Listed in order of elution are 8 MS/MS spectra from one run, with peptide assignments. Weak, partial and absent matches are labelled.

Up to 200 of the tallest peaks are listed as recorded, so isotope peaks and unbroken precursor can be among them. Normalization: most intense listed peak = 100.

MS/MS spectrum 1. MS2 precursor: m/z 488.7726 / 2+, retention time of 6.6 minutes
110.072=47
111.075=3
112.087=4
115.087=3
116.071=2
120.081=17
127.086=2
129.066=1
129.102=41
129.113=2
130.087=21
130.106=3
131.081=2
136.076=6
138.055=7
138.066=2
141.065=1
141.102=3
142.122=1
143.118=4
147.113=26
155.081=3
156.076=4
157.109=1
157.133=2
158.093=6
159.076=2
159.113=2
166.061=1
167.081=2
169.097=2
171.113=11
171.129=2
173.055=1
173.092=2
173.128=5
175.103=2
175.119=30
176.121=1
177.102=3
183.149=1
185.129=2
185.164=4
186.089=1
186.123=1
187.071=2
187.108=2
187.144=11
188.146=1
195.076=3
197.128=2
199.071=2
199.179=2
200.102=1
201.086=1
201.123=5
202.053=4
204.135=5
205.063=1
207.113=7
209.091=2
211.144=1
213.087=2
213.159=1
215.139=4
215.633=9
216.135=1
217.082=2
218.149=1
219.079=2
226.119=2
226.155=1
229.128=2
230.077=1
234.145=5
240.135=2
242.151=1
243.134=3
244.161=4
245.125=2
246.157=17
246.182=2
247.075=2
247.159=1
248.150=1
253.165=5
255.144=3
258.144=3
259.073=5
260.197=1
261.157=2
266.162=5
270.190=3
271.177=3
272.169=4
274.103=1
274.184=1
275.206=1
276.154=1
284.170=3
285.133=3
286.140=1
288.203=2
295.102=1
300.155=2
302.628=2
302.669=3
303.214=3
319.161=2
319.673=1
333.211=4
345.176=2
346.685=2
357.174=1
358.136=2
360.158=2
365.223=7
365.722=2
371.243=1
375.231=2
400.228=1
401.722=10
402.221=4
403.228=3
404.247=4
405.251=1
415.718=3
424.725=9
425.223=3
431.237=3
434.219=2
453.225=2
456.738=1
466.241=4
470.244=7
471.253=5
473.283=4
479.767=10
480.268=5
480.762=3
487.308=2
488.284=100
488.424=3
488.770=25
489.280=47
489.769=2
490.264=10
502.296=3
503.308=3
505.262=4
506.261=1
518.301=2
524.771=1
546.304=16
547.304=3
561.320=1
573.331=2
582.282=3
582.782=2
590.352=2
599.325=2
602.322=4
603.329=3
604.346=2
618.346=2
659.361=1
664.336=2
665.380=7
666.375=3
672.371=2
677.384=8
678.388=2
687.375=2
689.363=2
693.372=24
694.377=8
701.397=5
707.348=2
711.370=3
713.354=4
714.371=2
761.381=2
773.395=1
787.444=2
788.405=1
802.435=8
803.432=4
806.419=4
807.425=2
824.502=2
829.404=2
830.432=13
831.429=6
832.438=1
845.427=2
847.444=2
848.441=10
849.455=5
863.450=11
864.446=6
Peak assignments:
147.113,y1
234.145,y2
333.211,y3
404.247,y4
590.352,y6
677.384,y7
806.419,y8
863.450,y9
171.113,b2
300.155,b3
830.432,b9
129.102,y1-H2O
130.087,y1-NH3
216.135,y2-H2O
573.331,y6-NH3
788.405,y8-H2O
845.427,y9-H2O
143.118,a2
802.435,a9
479.767,precursor-H2O^2
488.770,precursor^2
240.135,int. SVA-H2O
258.144,int. SVA
274.103,int. GES
345.176,int. SSVA
130.106,y1-H2O isotope
405.251,y4 isotope
480.268,precursor-H2O^2 isotope
678.388,y7 isotope
803.432,a9 isotope
807.425,y8 isotope
831.429,b9 isotope
832.438,b9 2nd isotope
864.446,y9 isotope
ID: LGESSVAVSK
Probability correct: 95%

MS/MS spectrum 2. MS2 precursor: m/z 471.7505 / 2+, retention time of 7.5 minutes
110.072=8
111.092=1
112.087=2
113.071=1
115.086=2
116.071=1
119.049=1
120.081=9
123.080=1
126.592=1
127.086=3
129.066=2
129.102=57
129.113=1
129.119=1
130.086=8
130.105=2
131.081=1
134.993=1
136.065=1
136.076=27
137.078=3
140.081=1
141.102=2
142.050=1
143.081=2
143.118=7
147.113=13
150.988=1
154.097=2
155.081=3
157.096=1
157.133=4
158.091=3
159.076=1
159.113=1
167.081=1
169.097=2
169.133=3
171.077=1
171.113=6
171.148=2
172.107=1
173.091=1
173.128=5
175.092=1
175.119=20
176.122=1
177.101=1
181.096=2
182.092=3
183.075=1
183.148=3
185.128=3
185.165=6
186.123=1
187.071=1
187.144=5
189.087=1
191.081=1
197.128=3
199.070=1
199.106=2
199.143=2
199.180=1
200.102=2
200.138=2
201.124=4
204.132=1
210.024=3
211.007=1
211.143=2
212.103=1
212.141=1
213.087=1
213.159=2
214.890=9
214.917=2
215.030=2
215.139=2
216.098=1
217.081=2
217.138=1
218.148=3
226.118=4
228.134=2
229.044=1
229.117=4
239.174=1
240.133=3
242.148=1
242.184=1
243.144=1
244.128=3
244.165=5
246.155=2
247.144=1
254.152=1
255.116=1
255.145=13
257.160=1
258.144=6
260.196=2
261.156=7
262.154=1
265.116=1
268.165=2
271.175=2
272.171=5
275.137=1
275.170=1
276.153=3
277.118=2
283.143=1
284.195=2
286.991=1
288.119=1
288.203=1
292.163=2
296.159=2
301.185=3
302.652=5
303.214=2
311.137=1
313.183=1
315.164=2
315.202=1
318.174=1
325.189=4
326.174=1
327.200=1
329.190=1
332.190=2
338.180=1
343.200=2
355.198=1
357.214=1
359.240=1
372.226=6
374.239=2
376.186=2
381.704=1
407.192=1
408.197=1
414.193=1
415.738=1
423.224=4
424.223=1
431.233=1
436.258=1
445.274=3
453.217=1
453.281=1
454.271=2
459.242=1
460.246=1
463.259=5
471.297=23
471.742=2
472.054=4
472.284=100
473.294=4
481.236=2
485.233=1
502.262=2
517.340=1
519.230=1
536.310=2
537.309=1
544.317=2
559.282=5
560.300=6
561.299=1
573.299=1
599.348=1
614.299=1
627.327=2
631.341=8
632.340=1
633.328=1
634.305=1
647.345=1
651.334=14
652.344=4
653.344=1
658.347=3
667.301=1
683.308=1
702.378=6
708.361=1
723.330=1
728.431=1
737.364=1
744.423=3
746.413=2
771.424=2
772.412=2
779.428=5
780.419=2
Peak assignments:
147.113,y1
423.224,y3
536.310,y4
651.334,y5
326.174,y5^2
292.163,b2
407.192,b3
129.102,y1-H2O
130.086,y1-NH3
633.328,y5-H2O
634.305,y5-NH3
275.137,b2-NH3
502.262,b4-H2O
120.081,imm. F
136.076,imm. Y
137.078,imm. Y isotope
424.223,y3 isotope
537.309,y4 isotope
652.344,y5 isotope
653.344,y5 2nd isotope
ID: KYDLEFK
Probability correct: 30%
Alternative assignments: KYDLFEK, probability 10%; none of these, probability 60%

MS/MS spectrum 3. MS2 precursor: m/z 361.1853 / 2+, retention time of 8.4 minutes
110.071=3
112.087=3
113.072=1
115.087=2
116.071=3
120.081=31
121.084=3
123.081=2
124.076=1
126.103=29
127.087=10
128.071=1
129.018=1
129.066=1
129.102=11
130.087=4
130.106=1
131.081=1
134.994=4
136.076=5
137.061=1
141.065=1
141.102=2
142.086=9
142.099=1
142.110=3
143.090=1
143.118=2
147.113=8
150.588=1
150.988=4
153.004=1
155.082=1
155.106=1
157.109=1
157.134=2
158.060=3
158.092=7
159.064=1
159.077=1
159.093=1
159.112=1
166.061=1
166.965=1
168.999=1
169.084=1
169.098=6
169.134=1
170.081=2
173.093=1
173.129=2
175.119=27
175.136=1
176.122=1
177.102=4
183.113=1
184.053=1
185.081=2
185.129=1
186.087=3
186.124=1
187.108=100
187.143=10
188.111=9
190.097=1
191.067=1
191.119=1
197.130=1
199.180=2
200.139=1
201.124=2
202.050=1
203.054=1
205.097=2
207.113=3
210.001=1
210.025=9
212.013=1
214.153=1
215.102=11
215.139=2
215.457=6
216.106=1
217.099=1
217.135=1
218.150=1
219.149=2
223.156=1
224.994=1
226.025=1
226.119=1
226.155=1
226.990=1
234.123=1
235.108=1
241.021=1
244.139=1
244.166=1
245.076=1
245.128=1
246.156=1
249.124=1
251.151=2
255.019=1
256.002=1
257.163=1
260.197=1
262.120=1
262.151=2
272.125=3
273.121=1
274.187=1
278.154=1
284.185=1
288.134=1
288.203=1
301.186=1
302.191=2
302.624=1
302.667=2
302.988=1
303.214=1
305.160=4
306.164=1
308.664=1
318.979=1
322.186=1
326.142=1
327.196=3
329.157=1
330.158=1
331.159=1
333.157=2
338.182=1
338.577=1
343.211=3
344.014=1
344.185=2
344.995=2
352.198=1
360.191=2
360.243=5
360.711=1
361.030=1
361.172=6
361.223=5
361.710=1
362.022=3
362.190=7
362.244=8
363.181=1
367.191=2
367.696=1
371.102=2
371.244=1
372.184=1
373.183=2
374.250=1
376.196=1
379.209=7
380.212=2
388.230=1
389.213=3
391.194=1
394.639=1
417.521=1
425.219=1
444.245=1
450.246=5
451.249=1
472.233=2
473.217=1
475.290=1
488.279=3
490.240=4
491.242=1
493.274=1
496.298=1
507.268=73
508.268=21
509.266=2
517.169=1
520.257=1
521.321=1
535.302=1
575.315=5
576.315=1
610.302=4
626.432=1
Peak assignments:
175.119,y1
322.186,y2
379.209,y3
450.246,y4
507.268,y5
215.102,b2
272.125,b3
157.109,y1-H2O
158.092,y1-NH3
305.160,y2-NH3
490.240,y5-NH3
187.108,a2
129.066,int. GA
177.102,int. GF-CO
186.087,int. GAG
205.097,int. GF
333.157,int. GAGF
112.087,imm. R-NH3
120.081,imm. F
121.084,imm. F isotope
176.122,y1 isotope
188.111,a2 isotope
216.106,b2 isotope
306.164,y2-NH3 isotope
380.212,y3 isotope
451.249,y4 isotope
491.242,y5-NH3 isotope
508.268,y5 isotope
509.266,y5 2nd isotope
ID: DVGAGFR
Probability correct: 70%
Alternative assignments: none of these, probability 30%

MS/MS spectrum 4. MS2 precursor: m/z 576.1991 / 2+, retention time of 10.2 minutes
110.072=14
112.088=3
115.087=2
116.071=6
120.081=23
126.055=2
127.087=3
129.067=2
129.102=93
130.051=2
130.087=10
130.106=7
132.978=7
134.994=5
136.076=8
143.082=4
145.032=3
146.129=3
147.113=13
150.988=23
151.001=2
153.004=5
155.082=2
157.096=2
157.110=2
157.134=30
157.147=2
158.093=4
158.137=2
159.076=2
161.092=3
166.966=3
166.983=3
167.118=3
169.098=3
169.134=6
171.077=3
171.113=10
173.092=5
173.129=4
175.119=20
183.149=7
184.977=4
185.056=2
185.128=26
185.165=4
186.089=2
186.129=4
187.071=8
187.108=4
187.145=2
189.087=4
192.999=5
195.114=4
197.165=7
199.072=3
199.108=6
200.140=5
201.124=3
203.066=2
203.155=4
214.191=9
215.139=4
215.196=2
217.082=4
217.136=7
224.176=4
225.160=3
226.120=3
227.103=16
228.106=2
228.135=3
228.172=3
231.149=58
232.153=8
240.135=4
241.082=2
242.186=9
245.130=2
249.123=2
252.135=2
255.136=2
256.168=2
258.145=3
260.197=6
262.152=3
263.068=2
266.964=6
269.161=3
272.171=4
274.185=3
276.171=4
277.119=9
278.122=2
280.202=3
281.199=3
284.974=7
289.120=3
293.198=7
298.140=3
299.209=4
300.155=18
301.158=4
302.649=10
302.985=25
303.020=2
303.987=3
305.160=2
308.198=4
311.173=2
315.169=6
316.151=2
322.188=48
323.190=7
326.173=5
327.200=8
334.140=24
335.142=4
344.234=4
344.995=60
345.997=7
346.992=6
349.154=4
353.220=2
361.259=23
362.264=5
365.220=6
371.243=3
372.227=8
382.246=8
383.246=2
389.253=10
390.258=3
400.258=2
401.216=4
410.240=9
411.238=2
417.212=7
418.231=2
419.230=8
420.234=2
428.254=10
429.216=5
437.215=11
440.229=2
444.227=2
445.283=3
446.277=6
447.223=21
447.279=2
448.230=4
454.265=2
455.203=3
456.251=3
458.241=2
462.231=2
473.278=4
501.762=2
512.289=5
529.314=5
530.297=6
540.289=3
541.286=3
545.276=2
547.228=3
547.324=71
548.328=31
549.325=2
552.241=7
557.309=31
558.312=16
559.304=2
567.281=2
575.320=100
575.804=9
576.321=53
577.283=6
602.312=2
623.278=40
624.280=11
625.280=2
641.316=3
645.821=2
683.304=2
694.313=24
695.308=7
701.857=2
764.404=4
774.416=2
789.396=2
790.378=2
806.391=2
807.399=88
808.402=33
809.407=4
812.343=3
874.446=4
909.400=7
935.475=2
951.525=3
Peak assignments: nothing assigned
ID: not identified

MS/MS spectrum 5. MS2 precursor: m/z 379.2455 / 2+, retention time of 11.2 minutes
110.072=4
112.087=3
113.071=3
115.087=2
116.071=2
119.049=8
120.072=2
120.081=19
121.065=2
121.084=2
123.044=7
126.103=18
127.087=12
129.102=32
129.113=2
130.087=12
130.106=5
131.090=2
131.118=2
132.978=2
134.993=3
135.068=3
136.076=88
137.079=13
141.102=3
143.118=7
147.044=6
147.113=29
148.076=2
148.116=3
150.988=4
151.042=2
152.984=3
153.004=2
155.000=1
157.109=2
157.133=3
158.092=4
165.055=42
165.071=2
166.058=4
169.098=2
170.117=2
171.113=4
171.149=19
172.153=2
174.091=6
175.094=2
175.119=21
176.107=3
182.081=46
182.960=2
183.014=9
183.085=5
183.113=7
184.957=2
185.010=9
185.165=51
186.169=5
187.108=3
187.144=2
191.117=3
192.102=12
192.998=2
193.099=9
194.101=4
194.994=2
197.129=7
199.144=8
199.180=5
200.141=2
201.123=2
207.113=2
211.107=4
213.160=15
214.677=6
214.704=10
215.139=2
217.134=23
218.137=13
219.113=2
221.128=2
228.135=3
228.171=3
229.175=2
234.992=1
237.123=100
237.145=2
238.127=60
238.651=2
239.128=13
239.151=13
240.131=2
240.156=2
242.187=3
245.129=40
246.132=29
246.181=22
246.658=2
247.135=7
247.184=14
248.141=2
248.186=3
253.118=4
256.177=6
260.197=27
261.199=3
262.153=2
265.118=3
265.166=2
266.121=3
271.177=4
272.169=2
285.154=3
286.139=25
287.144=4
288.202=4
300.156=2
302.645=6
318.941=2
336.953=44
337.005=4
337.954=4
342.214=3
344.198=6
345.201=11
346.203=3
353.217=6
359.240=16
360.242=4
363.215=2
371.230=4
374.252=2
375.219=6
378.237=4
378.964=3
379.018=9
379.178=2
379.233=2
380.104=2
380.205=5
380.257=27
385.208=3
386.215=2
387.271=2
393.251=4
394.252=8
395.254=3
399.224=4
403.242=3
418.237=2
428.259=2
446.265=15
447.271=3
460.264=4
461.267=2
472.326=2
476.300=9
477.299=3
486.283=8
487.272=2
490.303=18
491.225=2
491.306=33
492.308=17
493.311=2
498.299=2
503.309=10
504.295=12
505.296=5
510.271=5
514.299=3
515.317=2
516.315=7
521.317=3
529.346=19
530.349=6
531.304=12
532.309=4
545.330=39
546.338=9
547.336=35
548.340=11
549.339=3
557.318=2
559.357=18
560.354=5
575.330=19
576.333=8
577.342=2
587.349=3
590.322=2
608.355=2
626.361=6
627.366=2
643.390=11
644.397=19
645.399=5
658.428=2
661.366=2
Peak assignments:
147.113,y1
260.197,y2
446.265,y4
545.330,y5
644.397,y6
213.160,b2
129.102,y1-H2O
130.087,y1-NH3
242.187,y2-H2O
185.165,a2
130.106,y1-H2O isotope
131.090,y1-NH3 isotope
148.116,y1 isotope
186.169,a2 isotope
261.199,y2 isotope
447.271,y4 isotope
546.338,y5 isotope
645.399,y6 isotope
ID: IVVADLK
Probability correct: 95%

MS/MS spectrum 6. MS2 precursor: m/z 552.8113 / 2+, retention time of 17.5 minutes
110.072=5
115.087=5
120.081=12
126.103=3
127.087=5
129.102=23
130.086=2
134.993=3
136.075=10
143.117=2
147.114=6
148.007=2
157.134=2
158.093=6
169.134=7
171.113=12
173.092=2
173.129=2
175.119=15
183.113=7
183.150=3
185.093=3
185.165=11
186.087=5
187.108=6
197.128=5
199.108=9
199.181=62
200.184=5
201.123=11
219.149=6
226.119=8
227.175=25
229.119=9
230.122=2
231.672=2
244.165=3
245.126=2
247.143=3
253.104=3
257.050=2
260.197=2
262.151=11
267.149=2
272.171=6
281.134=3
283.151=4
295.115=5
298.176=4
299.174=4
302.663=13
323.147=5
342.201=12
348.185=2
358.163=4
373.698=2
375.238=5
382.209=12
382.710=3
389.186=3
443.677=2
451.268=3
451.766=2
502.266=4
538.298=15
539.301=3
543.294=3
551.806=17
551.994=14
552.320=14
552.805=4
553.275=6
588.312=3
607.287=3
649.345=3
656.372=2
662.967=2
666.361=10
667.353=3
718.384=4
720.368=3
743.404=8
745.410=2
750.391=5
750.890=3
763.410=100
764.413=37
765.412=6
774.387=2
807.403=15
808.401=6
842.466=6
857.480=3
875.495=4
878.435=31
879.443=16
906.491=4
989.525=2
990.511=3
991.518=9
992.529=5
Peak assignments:
175.119,y1
262.151,y2
375.238,y3
538.298,y4
666.361,y5
763.410,y6
382.209,y6^2
878.435,y7
991.518,y8
227.175,b2
342.201,b3
158.093,y1-NH3
245.126,y2-NH3
373.698,y6-NH3^2
199.181,a2
552.805,precursor^2
173.129,int. LS-CO
183.113,int. LS-H2O
201.123,int. LS
226.119,int. PQ
229.119,int. LD
502.266,int. PQYL
136.075,imm. Y
200.184,a2 isotope
230.122,int. LD isotope
382.710,y6^2 isotope
539.301,y4 isotope
764.413,y6 isotope
765.412,y6 2nd isotope
879.443,y7 isotope
992.529,y8 isotope
ID: ILDPQYLSR
Probability correct: 99%
Probable second peptide in the scan: TPVSLDM(+15.99)LGR/2 at m/z 552.79, with b2 199.108, b3 298.176, y5 607.287, y6 720.368, y7 807.403

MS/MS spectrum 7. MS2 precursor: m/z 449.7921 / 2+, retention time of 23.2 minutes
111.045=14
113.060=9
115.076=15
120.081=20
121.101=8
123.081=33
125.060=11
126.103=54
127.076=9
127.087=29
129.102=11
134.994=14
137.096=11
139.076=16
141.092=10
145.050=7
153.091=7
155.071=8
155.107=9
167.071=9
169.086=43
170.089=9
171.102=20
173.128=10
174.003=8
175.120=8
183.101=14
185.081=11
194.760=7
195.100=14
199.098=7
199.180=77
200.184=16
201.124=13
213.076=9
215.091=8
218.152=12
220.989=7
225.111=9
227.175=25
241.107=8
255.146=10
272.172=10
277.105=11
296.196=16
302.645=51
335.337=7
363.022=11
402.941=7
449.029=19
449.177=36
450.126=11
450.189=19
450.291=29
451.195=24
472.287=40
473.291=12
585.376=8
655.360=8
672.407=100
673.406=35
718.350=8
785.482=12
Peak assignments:
175.120,y1
472.287,y4
585.376,y5
672.407,y6
785.482,y7
227.175,b2
296.196,b3-H2O
199.180,a2
200.184,a2 isotope
473.291,y4 isotope
673.406,y6 isotope
ID: LLSLSPLR
Probability correct: 85%
Alternative assignments: none of these, probability 15%

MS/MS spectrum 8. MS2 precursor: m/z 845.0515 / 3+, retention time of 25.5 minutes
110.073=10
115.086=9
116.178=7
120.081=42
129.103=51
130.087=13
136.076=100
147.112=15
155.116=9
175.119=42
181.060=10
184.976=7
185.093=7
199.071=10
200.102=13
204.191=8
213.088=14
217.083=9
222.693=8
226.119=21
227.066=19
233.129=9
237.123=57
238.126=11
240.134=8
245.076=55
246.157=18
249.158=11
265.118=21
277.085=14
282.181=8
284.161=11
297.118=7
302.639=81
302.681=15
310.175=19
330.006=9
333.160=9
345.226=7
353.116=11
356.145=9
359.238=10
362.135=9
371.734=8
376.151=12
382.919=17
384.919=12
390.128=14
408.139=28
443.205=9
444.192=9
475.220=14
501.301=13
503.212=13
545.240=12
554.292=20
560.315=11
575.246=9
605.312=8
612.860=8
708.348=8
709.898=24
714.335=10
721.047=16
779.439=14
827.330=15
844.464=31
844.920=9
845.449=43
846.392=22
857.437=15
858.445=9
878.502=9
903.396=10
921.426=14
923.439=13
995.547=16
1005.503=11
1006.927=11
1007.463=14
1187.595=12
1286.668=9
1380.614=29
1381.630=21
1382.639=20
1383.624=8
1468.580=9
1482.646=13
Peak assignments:
147.112,y1
310.175,y2
554.292,y4
714.335,y5
1005.503,y7
1380.614,y10
245.076,b2
408.139,b3
129.103,y1-H2O
130.087,y1-NH3
227.066,b2-H2O
390.128,b3-H2O
503.212,b4-H2O
217.083,a2
376.151,int. PYD
120.081,imm. F
136.076,imm. Y
ID: EDYLAQNAFTPYDKYC(+57.02)PFYK
Probability correct: 90%

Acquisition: Source organism: Brachypodium distachyon. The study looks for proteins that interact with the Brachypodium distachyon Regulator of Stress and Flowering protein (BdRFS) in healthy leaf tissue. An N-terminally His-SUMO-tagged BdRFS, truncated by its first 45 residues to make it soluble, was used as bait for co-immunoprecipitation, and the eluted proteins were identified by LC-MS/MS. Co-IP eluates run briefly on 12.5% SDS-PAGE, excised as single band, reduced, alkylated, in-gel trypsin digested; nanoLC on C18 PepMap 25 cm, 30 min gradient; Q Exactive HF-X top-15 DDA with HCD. The enzyme used for digestion was trypsin. The peptide ions were fragmented by HCD.